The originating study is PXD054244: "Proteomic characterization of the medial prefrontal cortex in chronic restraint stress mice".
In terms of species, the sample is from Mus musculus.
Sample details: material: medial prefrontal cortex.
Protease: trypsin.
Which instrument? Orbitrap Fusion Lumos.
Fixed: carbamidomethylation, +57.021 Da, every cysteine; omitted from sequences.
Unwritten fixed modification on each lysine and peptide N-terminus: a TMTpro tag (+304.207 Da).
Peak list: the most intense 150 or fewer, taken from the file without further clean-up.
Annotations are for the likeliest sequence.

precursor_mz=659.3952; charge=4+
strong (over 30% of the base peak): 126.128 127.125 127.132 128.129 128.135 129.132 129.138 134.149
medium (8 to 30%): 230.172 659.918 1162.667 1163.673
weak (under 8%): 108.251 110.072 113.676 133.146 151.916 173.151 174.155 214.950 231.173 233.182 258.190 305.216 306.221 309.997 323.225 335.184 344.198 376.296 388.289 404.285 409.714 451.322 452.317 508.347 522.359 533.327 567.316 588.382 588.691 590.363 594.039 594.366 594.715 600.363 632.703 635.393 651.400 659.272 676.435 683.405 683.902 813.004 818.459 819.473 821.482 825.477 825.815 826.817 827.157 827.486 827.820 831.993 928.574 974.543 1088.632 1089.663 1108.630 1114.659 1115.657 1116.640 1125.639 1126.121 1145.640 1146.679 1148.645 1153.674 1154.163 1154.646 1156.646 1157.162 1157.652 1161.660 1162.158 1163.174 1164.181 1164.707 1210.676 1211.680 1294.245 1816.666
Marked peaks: [(126.128, "reporter ion"), (127.125, "reporter ion"), (127.132, "reporter ion"), (128.129, "reporter ion"), (128.135, "reporter ion"), (129.132, "reporter ion"), (129.138, "reporter ion"), (133.146, "reporter ion"), (134.149, "reporter ion"), (305.216, "cleaved tag"), (306.221, "cleaved tag M+1"), (376.296, "a1"), (404.285, "b1"), (451.322, "y1"), (522.359, "y2"), (533.327, "b2"), (635.393, "y6++"), (651.400, "y3"), (683.405, "b7++"), (683.902, "b7++ M+1"), (818.459, "b5")]
ID: VEGLDKDGEKEAK
Confidence: 0.90
Runners-up: none
Chemical formula: C91[13C]28H200N20[15N]8O36 | Calculated monoisotopic mass: 2633.5382 Da | Explained intensity: 77% | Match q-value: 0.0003 | Protein: Alpha-2-macroglobulin receptor-associated protein (Lrpap1, P55302) | Location: 101-113 | Protein's organism: Mus musculus